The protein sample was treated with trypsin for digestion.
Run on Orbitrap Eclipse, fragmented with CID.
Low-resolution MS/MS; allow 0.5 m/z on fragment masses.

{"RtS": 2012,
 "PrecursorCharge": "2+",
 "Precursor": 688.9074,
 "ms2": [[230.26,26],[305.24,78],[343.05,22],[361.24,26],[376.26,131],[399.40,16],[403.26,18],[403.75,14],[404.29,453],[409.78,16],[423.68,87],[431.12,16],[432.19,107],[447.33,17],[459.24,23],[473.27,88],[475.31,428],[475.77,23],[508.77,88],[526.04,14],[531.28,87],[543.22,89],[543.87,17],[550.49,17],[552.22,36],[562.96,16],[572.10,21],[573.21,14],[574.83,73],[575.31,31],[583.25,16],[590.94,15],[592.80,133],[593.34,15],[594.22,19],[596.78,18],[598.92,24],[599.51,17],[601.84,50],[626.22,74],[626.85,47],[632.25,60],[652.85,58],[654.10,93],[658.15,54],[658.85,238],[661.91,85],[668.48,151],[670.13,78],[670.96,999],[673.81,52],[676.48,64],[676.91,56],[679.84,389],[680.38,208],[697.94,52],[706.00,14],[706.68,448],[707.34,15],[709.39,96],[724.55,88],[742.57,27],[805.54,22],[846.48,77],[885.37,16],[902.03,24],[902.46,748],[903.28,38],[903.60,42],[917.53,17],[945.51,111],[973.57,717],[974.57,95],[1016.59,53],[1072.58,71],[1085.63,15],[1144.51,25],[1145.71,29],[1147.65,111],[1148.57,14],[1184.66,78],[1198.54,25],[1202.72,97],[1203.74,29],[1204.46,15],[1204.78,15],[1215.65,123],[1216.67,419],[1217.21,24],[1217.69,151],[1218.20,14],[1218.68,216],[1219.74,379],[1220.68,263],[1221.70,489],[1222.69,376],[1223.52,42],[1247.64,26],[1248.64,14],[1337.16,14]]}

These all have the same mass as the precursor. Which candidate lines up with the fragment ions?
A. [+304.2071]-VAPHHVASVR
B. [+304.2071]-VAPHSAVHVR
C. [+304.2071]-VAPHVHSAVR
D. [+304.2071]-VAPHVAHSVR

Selected: A, [+304.2071]-VAPHHVASVR. The matched b and y ions number 21 for A, 12 for B, 15 for C and 15 for D.

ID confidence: secure
Peak identities: y8 at 902.46, y9 at 973.57, b1 at 404.29, b2 at 475.31, p-18^2 at 679.84, y6 at 668.48, a1 at 376.26, b6 at 945.51, y4 at 432.19, b9 at 1202.72, b4 at 709.39, y9 13C at 974.57, b6^2 at 473.27, b7^2 at 508.77, b5^2 at 423.68, y5 at 531.28, b9-18 at 1184.66, b5 at 846.48, b7 at 1016.59, y8 13C at 903.28, b9 13C at 1203.74, y3 at 361.24, y7 at 805.54